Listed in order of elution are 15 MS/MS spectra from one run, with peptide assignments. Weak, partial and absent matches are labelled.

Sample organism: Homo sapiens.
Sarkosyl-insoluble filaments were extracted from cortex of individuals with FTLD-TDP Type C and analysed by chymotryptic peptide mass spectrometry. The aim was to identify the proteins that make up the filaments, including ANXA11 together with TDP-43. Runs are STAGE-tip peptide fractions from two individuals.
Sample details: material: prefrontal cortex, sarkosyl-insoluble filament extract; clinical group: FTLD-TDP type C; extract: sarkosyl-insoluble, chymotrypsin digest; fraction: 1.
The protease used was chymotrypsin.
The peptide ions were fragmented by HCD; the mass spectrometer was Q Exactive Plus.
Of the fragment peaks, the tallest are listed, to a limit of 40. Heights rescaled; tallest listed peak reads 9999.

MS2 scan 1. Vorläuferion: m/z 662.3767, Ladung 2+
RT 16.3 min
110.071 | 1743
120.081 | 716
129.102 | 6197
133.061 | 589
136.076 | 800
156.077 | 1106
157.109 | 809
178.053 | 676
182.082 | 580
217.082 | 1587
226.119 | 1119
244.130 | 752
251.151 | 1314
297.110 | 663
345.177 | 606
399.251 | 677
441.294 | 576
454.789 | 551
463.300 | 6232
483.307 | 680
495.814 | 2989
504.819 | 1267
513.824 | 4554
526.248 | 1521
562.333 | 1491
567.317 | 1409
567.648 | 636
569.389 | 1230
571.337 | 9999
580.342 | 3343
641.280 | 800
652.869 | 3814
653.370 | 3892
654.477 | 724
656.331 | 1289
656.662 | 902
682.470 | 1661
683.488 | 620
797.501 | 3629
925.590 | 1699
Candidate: RKGVKIDKTDY selected as M+1 0.99
PTMs: none
Species: Homo sapiens
Interpreted peaks:
* 136.076 = imm(Y)
* 182.082 = y1
* 217.082 = internal-TD
* 244.130 = internal-DK
* 297.110 = y2
* 345.177 = internal-DKT
* 399.251 = b7^2+
* 441.294 = b4
* 454.789 = b8-17^2+
* 463.300 = b8^2+
* 504.819 = b9-18^2+
* 513.824 = b9^2+
* 526.248 = y4
* 562.333 = b10-18^2+
* 569.389 = b5
* 571.337 = b10^2+
* 641.280 = y5
* 652.869 = parent-18^2+
* 653.370 = parent-17^2+
* 654.477 = a6
* 682.470 = b6
* 797.501 = b7
* 925.590 = b8

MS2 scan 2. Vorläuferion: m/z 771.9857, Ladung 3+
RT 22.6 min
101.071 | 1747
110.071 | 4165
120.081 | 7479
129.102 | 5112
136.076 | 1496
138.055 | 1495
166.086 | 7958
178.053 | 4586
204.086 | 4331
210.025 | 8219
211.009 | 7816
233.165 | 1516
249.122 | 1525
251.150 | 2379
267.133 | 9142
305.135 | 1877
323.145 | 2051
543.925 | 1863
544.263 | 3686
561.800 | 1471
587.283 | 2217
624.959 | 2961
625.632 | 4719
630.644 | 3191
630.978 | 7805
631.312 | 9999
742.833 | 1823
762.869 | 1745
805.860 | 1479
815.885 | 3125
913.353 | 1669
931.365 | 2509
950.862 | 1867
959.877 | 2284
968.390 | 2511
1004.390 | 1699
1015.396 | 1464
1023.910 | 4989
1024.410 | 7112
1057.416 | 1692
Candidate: GQHGSGSSQSSGYGQ[Deamidated]HGSSSGQTF selected as M+1 0.60 or GQHGSGSSQ[Deamidated]SSGYGQHGSSSGQTF selected as M+1 0.25 or GQHGSGSSQSSGYGQHGSSSGQ[Deamidated]TF selected as M+1 0.05
Species: Homo sapiens
Interpreted peaks for the leading candidate:
* 101.071 = imm(Q)
* 110.071 = imm(H)
* 120.081 = imm(F)
* 136.076 = imm(Y)
* 166.086 = y1
* 249.122 = y2-18
* 267.133 = y2
* 305.135 = b3-18
* 323.145 = b3
* 931.365 = b20^2+
* 959.877 = b21^2+
* 1015.396 = b22-17^2+
* 1023.910 = b22^2+
* 1024.410 = b22^2+ isotope
* 1057.416 = b12

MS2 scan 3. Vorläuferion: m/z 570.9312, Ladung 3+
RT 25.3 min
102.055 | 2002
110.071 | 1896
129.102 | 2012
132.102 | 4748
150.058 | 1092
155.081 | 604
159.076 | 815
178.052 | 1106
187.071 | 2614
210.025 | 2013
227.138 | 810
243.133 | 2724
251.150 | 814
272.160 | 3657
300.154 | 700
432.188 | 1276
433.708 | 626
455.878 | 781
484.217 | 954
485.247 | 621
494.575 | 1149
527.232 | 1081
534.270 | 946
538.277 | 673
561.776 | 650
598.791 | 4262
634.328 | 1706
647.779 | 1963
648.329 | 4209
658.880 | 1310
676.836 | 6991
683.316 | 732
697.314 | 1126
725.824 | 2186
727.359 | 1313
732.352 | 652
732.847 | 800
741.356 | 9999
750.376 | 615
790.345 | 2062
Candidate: RQEKGGS[Phospho]RGEEVGEL 0.75
Interpreted peaks:
* 102.055 = imm(E)
* 132.102 = y1
* 159.076 = internal-GE-28
* 187.071 = internal-GE
* 243.133 = y2-18
* 300.154 = y3-18
* 534.270 = b10-98^2+
* 538.277 = parent-98^3+
* 598.791 = b11-98^2+
* 647.779 = b11^2+
* 648.329 = b12-98^2+
* 676.836 = b13-98^2+
* 697.314 = b12^2+
* 725.824 = b13^2+
* 741.356 = b14-98^2+
* 790.345 = b14^2+

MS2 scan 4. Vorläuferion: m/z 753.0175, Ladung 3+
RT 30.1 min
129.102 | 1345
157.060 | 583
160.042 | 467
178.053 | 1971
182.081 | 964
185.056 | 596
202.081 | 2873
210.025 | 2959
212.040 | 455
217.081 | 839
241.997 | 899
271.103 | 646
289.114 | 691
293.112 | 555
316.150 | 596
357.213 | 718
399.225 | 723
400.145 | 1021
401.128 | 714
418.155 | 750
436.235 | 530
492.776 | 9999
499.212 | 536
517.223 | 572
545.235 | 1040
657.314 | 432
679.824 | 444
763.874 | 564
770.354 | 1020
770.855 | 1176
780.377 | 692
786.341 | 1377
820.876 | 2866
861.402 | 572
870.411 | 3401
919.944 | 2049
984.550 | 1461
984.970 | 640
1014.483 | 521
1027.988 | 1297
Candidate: SNSEVVTGSGRQEAQKTDAEY selected as M+1 0.90
PTMs: none
Species: Homo sapiens
Interpreted peaks:
* 182.081 = y1
* 185.056 = b2-17
* 202.081 = b2
* 217.081 = internal-SE
* 271.103 = b3-18
* 289.114 = b3
* 293.112 = y2-18
* 316.150 = internal-SEV
* 357.213 = internal-VVTG
* 400.145 = b4-18
* 401.128 = b4-17
* 418.155 = b4
* 499.212 = b5-18
* 517.223 = b5
* 770.354 = y14^2+
* 770.855 = y14^2+ isotope
* 820.876 = y15^2+
* 870.411 = y16^2+
* 919.944 = y17^2+
* 1027.988 = y19^2+

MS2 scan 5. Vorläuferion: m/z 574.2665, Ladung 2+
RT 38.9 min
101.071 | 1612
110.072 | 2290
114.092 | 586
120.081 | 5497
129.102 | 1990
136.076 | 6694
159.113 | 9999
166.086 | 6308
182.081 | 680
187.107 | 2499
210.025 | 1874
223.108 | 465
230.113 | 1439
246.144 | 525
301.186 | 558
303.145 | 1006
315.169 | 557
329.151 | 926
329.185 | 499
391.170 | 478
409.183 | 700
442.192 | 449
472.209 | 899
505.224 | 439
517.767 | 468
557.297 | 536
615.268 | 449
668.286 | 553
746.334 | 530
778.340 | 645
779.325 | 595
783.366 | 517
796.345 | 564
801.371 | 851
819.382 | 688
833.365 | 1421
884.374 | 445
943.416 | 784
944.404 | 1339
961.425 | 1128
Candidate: SVQSKN[Deamidated]SSYF 0.95
PTMs: deamidation on N6
Species: Homo sapiens
Interpreted peaks:
* 101.071 = imm(Q)
* 120.081 = imm(F)
* 136.076 = imm(Y)
* 159.113 = a2
* 166.086 = y1
* 187.107 = b2
* 315.169 = b3
* 329.151 = y2
* 472.209 = y8-18^2+
* 746.334 = y6
* 801.371 = b8-18
* 819.382 = b8
* 833.365 = y7
* 943.416 = y8-18
* 944.404 = y8-17
* 961.425 = y8

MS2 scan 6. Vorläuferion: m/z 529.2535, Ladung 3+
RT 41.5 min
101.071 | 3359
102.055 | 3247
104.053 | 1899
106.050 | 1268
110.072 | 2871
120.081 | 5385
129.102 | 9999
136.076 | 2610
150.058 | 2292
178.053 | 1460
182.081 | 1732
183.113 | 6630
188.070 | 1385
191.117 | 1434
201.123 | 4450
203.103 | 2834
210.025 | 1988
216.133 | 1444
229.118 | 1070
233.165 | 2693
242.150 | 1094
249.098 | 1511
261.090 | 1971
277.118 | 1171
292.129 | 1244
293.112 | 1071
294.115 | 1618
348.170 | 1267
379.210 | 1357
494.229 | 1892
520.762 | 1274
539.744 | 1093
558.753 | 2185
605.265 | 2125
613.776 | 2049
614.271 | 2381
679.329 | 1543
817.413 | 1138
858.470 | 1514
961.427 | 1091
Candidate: EVIQHVEEQSKEM 0.90
PTMs: none
Species: Homo sapiens
Interpreted peaks:
* 101.071 = imm(Q)
* 102.055 = a1
* 104.053 = imm(M)
* 110.072 = imm(H)
* 150.058 = y1
* 201.123 = a2
* 229.118 = b2
* 261.090 = y2-18
* 379.210 = internal-IQH
* 494.229 = y4
* 558.753 = y9^2+
* 605.265 = y5-17
* 613.776 = y10-18^2+
* 614.271 = y10-17^2+
* 679.329 = y11^2+
* 817.413 = b7-18
* 961.427 = y8-18

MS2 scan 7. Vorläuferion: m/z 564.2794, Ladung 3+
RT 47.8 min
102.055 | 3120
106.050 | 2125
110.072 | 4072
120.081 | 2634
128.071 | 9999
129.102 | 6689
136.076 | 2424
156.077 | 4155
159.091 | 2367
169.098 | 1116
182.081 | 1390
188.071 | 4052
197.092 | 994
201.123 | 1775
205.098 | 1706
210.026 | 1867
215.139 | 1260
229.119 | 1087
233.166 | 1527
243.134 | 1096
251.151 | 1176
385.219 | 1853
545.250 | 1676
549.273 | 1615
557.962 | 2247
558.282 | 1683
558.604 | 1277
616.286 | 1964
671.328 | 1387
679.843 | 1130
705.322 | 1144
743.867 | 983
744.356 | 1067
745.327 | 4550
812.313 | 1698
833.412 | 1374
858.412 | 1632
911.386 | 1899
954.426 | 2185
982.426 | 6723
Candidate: EELAQTWKRSEQW 0.45
Interpreted peaks:
* 102.055 = a1
* 159.091 = imm(W)
* 205.098 = y1
* 558.282 = parent-18^3+
* 558.604 = parent-17^3+
* 616.286 = y9-17^2+
* 671.328 = b11-17^2+
* 679.843 = b11^2+
* 705.322 = y5
* 743.867 = b12^2+
* 833.412 = y6
* 858.412 = b7

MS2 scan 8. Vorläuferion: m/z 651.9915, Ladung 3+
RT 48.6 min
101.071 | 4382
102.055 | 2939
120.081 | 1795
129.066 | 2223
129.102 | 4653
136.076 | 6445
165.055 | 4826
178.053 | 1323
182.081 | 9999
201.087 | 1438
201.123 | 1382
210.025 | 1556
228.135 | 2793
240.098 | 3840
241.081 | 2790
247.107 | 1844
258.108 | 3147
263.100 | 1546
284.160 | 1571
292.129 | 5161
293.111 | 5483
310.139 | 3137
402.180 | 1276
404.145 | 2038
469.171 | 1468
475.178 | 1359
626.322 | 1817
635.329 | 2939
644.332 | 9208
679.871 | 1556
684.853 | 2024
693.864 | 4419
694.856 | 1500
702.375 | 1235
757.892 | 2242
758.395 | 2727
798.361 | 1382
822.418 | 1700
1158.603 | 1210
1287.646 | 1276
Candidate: ETERKVSASVAEVQEQY selected as M+1 0.90
PTMs: none
Species: Homo sapiens
Interpreted peaks:
* 101.071 = imm(Q)
* 102.055 = a1
* 136.076 = imm(Y)
* 182.081 = y1
* 201.087 = internal-AE
* 228.135 = internal-VQ
* 240.098 = internal-QE-18
* 258.108 = internal-QE
* 292.129 = y2-18
* 293.111 = y2-17
* 310.139 = y2
* 626.322 = b5-18
* 635.329 = b12-18^2+
* 644.332 = b5
* 684.853 = b13-18^2+
* 693.864 = b13^2+
* 757.892 = b14^2+
* 758.395 = b14^2+ isotope
* 822.418 = b15^2+
* 1158.603 = b11
* 1287.646 = b12

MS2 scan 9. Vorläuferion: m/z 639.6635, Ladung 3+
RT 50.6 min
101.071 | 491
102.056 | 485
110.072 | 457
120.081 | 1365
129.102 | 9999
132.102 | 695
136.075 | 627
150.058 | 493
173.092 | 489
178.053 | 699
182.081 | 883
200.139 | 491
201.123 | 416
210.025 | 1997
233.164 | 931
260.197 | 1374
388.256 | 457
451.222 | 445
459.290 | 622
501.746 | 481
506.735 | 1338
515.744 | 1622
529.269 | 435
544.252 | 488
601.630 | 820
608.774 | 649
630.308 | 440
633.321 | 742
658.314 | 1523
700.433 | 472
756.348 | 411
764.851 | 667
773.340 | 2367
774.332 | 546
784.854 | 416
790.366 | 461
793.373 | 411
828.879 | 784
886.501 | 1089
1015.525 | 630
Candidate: SGRDLEDKEGEIQAGAKL selected as M+1 0.99
PTMs: none
Species: Homo sapiens
Interpreted peaks:
* 101.071 = imm(Q)
* 102.056 = imm(E)
* 132.102 = y1
* 200.139 = internal-AK
* 260.197 = y2
* 388.256 = y4
* 451.222 = b8^2+
* 459.290 = y5
* 506.735 = b9-18^2+
* 515.744 = b9^2+
* 529.269 = b5
* 544.252 = b10^2+
* 608.774 = b11^2+
* 633.321 = parent-18^3+
* 658.314 = b6
* 700.433 = y7
* 756.348 = b14-17^2+
* 773.340 = b7
* 784.854 = b15-17^2+
* 793.373 = b15^2+
* 886.501 = y9
* 1015.525 = y10

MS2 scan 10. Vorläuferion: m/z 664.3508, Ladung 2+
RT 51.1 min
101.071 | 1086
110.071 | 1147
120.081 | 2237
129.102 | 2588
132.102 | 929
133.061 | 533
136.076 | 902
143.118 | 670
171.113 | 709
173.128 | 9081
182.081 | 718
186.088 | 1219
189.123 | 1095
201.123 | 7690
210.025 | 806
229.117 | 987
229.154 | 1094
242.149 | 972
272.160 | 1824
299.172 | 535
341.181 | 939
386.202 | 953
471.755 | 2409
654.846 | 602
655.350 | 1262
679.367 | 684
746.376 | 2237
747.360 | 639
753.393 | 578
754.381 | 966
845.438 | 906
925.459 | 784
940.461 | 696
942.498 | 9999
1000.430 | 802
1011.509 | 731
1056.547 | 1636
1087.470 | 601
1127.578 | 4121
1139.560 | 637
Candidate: TVANPVSRDAQGL 0.99
PTMs: none
Species: Homo sapiens
Interpreted peaks:
* 101.071 = imm(Q)
* 132.102 = y1
* 171.113 = y2-18
* 173.128 = a2
* 186.088 = internal-AN
* 189.123 = y2
* 201.123 = b2
* 272.160 = b3
* 299.172 = y3-18
* 386.202 = b4
* 471.755 = y9^2+
* 655.350 = parent-18^2+
* 746.376 = y7
* 845.438 = y8
* 942.498 = y9
* 1011.509 = b10
* 1056.547 = y10
* 1127.578 = y11

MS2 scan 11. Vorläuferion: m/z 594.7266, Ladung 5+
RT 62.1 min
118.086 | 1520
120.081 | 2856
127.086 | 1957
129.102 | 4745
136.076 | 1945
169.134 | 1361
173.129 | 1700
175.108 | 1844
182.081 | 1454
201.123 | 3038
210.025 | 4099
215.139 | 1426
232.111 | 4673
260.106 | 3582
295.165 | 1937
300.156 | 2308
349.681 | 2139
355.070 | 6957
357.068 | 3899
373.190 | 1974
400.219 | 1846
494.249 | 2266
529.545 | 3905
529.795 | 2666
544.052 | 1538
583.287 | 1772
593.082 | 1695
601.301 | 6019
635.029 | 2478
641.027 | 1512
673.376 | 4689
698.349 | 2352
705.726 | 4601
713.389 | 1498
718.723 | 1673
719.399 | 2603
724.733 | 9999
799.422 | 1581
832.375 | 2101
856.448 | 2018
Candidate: C[Carbamidomethyl]VILDPVGPDGKNQLGQKRVVKGEKSF selected as M+1 0.85
PTMs: carbamidomethylation on C1
Species: Homo sapiens
Interpreted peaks:
* 120.081 = imm(F)
* 232.111 = a2
* 260.106 = b2
* 373.190 = b3
* 583.287 = b5-18
* 601.301 = b5
* 635.029 = y17^3+
* 673.376 = y18^3+
* 698.349 = b6
* 705.726 = y19^3+
* 724.733 = y20^3+

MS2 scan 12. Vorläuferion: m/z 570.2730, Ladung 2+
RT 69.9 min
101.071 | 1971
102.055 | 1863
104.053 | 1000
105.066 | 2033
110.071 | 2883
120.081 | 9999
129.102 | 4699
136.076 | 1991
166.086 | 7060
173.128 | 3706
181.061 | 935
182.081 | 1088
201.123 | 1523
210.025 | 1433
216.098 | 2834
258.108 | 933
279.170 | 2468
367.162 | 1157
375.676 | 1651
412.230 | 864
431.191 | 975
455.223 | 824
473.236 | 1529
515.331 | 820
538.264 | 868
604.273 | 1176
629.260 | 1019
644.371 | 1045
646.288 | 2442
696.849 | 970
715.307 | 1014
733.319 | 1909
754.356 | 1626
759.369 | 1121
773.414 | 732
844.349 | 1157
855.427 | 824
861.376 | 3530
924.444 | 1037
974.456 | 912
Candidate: SQKEMEQLF 0.99
PTMs: none
Species: Homo sapiens
Interpreted peaks:
* 101.071 = imm(Q)
* 102.055 = imm(E)
* 104.053 = imm(M)
* 120.081 = imm(F)
* 166.086 = y1
* 216.098 = b2
* 258.108 = internal-EQ
* 279.170 = y2
* 367.162 = b6^2+
* 431.191 = b7^2+
* 455.223 = b4-18
* 473.236 = b4
* 604.273 = b5
* 715.307 = b6-18
* 733.319 = b6
* 844.349 = b7-17
* 861.376 = b7
* 924.444 = y7
* 974.456 = b8

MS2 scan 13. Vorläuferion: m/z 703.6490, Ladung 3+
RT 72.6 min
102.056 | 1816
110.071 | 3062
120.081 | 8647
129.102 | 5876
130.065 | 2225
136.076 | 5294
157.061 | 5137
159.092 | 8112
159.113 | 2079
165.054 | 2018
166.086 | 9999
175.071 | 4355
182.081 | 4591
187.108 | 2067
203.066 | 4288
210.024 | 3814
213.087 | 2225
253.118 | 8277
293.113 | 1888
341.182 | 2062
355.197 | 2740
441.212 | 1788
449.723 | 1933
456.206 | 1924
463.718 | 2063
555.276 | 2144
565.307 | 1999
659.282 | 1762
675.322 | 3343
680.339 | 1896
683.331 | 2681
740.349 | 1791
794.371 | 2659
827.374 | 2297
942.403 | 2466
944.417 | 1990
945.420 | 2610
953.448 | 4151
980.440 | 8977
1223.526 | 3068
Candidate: SDPDKDVQGWGENDRGVSF selected as M+1 0.99
PTMs: none
Interpreted peaks:
* 102.056 = imm(E)
* 120.081 = imm(F)
* 159.092 = imm(W)
* 159.113 = internal-VS-28
* 166.086 = y1
* 175.071 = a2
* 187.108 = internal-VS
* 203.066 = b2
* 213.087 = internal-DP
* 253.118 = y2
* 341.182 = internal-PDK
* 456.206 = internal-DPDK
* 555.276 = internal-PDKDV
* 565.307 = y5
* 680.339 = y6
* 683.331 = internal-PDKDVQ
* 794.371 = y7
* 942.403 = b9
* 944.417 = y17-18^2+
* 953.448 = y17^2+
* 980.440 = y9
* 1223.526 = y11

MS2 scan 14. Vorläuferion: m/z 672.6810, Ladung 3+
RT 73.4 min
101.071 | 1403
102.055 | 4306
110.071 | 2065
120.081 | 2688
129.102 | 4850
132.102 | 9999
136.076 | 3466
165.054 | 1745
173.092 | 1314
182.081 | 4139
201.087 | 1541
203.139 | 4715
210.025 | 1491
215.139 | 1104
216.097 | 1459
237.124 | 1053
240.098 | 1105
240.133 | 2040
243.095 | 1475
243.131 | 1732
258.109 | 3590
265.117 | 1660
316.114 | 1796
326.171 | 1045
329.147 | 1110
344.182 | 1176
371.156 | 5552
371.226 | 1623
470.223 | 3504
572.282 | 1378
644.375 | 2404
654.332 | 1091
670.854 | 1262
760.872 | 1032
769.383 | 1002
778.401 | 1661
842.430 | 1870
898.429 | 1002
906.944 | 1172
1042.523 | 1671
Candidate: EKIENELKEINTNQEAL selected as M+1 0.90
PTMs: none
Species: Homo sapiens
Interpreted peaks:
* 101.071 = imm(Q)
* 102.055 = a1
* 132.102 = y1
* 203.139 = y2
* 240.133 = b2-18
* 329.147 = internal-QEA
* 371.226 = b3
* 670.854 = b11^2+
* 778.401 = b13^2+
* 842.430 = b14^2+
* 898.429 = b15-17^2+
* 906.944 = b15^2+

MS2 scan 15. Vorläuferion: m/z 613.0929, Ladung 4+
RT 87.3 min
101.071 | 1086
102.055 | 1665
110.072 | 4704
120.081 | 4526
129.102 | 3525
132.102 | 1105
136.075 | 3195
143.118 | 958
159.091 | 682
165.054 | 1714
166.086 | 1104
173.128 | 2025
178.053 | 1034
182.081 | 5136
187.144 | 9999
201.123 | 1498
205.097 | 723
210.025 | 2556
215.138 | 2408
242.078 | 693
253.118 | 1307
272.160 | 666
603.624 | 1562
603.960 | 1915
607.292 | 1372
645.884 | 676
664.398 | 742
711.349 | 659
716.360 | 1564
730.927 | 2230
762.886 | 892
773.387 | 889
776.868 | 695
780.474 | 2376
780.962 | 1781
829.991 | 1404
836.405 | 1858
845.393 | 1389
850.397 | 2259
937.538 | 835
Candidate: TLGSDTNTVVGLPRPIHESIKTL selected as M+1 0.90
PTMs: none
Species: Homo sapiens
Interpreted peaks:
* 102.055 = imm(E)
* 110.072 = imm(H)
* 132.102 = y1
* 187.144 = a2
* 215.138 = b2
* 272.160 = b3
* 645.884 = y11^2+
* 730.927 = y13^2+
* 780.474 = y14^2+
* 829.991 = y15^2+
* 937.538 = y17^2+